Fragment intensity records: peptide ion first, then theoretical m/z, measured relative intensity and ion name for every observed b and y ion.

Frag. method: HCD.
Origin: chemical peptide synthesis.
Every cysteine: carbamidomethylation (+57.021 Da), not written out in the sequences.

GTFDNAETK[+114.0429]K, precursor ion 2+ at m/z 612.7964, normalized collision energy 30
147.113: 220 = y1; 159.076: 230 = b2; 389.251: 180 = y2; 421.172: 110 = b4
460.228: 50 = y7^2+; 490.298: 400 = y3; 533.762: 530 = y8^2+; 584.286: 210 = y9^2+
606.252: 80 = b6; 619.341: 520 = y4; 690.378: 580 = y5; 804.421: 630 = y6
919.448: 1000 = y7; 1066.516: 380 = y8

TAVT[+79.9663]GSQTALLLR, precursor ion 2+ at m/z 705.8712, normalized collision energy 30
173.092: 1000 = b2; 175.119: 270 = y1; 272.160: 200 = b3; 288.203: 260 = y2
401.287: 360 = y3; 514.371: 170 = y4; 585.408: 280 = y5; 619.829: 180 = y11^2+
686.456: 490 = y6; 814.515: 510 = y7; 901.547: 630 = y8; 958.568: 840 = y9
1139.582: 260 = y10

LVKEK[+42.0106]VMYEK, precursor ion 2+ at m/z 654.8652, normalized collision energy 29
147.113: 150 = y1; 213.160: 100 = b2; 276.155: 90 = y2; 341.255: 20 = b3
439.219: 120 = y3; 470.297: 50 = b4; 548.789: 1000 = y8^2+; 570.259: 120 = y4
598.323: 270 = y9^2+; 640.403: 40 = b5; 669.328: 100 = y5; 739.471: 60 = b6
839.433: 150 = y6; 870.512: 60 = b7; 968.476: 360 = y7; 1033.575: 50 = b8
1096.571: 440 = y8; 1162.618: 40 = b9; 1195.639: 30 = y9

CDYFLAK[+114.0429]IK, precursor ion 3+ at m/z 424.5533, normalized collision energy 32
147.113: 160 = y1; 260.197: 260 = y2; 276.065: 610 = b2; 287.190: 10 = y4^2+
439.128: 1000 = b3; 502.335: 390 = y3; 573.372: 570 = y4; 586.197: 170 = b4
686.456: 70 = y5; 699.281: 30 = b5; 833.524: 10 = y6